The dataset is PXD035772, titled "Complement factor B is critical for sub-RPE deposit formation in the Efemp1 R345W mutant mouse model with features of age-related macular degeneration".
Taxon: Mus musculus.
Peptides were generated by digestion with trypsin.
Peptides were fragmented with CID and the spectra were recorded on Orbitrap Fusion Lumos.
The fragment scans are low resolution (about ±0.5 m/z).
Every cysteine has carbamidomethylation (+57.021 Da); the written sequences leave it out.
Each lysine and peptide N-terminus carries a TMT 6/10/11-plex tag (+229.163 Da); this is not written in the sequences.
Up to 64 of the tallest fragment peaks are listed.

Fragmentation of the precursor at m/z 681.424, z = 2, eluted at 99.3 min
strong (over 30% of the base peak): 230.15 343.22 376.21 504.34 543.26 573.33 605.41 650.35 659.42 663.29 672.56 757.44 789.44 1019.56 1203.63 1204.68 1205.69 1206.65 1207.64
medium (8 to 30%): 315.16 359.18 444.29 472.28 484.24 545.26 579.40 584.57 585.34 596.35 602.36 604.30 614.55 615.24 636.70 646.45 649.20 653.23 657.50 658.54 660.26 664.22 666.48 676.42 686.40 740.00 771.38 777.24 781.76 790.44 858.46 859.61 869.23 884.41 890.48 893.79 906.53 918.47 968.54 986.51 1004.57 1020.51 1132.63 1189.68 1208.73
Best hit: LTELATQK, probability 99%
Modifications: only the fixed ones; Theoretical neutral mass: 1360.8332 Da; Backbone bonds with an ion: 7 of 7; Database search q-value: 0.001; Precursor neutral mass: 1360.833 Da; Stretches of unproven order: none
What each peak is:
- a1+, 315.16
- b1+, 343.22
- y1-NH3+, 359.18
- y1+, 376.21
- b2+, 444.29
- y2+, 504.34
- a3+, 545.26
- b3+, 573.33
- y3+, 605.41
- prec-H2O++, 672.56
- y4+, 676.42
- b4+, 686.40
- b5+, 757.44
- y5+, 789.44
- y5+ M+1, 790.44
- b6+, 858.46
- b6+ M+1, 859.61
- y6+, 918.47
- b7-H2O+, 968.54
- b7+, 986.51
- y7+, 1019.56
- y7+ M+1, 1020.51